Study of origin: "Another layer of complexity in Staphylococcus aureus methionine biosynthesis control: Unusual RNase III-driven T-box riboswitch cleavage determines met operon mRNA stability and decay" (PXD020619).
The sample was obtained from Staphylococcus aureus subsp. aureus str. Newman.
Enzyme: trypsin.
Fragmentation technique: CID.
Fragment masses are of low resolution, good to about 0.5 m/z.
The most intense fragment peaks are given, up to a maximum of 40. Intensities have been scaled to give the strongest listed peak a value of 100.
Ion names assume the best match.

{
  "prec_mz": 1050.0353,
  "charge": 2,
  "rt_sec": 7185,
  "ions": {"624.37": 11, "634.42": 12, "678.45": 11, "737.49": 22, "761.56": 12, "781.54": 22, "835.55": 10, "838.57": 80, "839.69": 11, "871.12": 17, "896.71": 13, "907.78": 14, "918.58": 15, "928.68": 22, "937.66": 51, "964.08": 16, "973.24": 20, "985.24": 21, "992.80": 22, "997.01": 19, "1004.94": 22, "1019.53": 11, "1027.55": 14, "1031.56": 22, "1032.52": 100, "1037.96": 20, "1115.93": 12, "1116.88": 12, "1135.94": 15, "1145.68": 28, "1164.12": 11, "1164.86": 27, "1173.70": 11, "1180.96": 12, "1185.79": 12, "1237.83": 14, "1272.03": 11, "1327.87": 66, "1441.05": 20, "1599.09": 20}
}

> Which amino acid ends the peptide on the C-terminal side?
It is lysine (K).

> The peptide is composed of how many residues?
Residue count: 19.

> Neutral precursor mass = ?
The value is 2098.056 Da, the product of (m/z − 1.00728) and 2.

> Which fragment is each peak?
634.42 (y5) | 781.54 (y6 +F) | 838.57 (y7 +G) | 937.66 (y8 +V) | 1164.86 (y10 +NI) | 1327.87 (y11 +Y) | 1441.05 (y12 +L) | 1599.09 (y14 +GT) | 835.55 (y15 2+ +A) | 871.12 (y16 2+ +A) | 928.68 (y17 2+ +D) | 973.24 (b18 2+) | 918.58 (b9-NH3) | 1031.56 (b10-H2O) | 1032.52 (b10-NH3) | 1145.68 (b11-NH3) | 839.69 (y7 13C)

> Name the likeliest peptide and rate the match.
* QDDAAGTLYNIVGFQTHLK(+8.01): almost certain, 99%

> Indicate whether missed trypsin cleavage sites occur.
No missed cleavages.